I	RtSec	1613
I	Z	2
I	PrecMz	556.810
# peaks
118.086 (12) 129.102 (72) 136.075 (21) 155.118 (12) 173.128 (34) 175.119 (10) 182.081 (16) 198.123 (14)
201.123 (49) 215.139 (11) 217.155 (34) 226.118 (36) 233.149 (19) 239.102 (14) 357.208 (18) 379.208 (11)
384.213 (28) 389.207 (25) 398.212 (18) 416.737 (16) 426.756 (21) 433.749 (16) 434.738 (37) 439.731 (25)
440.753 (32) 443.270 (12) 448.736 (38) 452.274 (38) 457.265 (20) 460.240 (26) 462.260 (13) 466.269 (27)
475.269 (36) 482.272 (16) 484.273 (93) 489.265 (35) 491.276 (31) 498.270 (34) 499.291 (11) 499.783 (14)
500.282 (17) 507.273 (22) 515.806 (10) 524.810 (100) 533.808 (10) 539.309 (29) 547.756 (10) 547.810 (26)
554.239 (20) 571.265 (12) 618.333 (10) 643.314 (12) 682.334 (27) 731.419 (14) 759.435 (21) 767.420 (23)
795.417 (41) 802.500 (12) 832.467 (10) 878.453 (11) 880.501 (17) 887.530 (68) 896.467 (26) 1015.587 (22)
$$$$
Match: SRYM(ox)KLTVV, probability 99%
Mods: oxidation on M4; Molecular formula: C49H85N13O14S; Calculated monoisotopic mass: 1111.6060 Da; Explained intensity: 32%; Measured neutral mass: 1111.605 Da; Residues whose order the peaks leave open: S1-M4
Identified fragments: y1 = 118.086; imm. Y = 136.075; y2 = 217.155; a3 = 379.208; b6-H2O++ = 389.207; b6++ = 398.212; b7-H2O++ = 439.731; b7++ = 448.736; b8-H2O++ = 489.265; b8++ = 498.270; parent-CH4SO++ = 524.810; b4 = 554.239; b5-CH4SO = 618.333; b5 = 682.334; b6-CH4SO = 731.419; b6 = 795.417; b7-CH4SO = 832.467; b7-H2O = 878.453; b7 = 896.467
Likely interfering peptide: PQKQREITL (2+), giving b2 = 226.118; y2 = 233.149; b4 = 482.272; y6 = 759.435; b6 = 767.420; b7 = 880.501; y7 = 887.530; y8 = 1015.587

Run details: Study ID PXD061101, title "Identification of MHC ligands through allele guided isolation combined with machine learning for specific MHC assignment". Sample from Homo sapiens. W6/32 immunoprecipitation of MHC class I from CHAPS lysates, TFA elution, split onto C18 Sep-Pak with 5/20/35/50% ACN or sequential elution, C18 desalting; nanoLC (EASY-nLC 1200, C18-AQ, 44 min) on Orbitrap Exploris 480 / Q Exactive, DDA. Sample details: strain: LP-1; material: cell line MHC class I immunopeptides; extract: 20% acetonitrile C18 elution. Enzyme: none (no digestion step). Fragmentation technique: HCD.